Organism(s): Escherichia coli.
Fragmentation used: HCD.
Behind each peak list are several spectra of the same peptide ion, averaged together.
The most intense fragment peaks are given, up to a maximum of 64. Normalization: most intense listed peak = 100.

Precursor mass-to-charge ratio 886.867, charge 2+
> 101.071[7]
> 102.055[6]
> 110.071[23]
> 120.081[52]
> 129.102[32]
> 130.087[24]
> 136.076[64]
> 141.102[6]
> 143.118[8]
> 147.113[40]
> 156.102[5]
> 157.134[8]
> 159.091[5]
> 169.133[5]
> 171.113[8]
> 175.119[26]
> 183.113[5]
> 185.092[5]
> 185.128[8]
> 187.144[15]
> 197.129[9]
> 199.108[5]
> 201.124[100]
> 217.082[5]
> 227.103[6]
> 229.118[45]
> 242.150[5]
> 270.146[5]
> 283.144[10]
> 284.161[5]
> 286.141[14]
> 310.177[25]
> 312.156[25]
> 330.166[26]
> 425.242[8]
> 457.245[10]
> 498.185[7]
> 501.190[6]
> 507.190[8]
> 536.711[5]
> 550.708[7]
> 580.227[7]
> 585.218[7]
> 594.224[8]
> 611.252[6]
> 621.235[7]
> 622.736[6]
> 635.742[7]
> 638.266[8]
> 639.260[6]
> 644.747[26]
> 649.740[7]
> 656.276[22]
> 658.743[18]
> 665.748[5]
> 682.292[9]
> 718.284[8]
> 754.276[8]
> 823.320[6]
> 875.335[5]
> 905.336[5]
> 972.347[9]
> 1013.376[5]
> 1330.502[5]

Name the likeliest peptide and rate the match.
DITLAMDC(cam)AASEFYK and a potassium ion in place of a proton (+37.956 Da), position not fixed by the fragments, probability 99%

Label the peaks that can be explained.
120.08 -> F immonium; 129.10 -> y1-H2O; 130.09 -> y1-NH3; 136.08 -> Y immonium; 147.11 -> y1; 157.13 -> int(LA-CO); 185.13 -> int(LA); 201.12 -> a2; 229.12 -> b2; 310.18 -> y2; 312.16 -> b3-H2O; 330.17 -> b3; 425.24 -> b4-H2O; 457.25 -> y3; 498.19 -> y8-H2O²⁺; 507.19 -> y8²⁺; 665.75 -> y11²⁺; 1013.38 -> y8

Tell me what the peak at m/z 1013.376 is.
The signal at m/z 1013.376 is annotated y8: the last 8 residues (CAASEFYK), charge 1+.

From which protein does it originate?
Enolase (eno, P0A6P9), residues 240 to 254.

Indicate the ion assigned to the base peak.
Peak m/z 201.124 -> a2: the first 2 residues (DI), charge 1+, minus CO.

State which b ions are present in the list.
b2 and b3.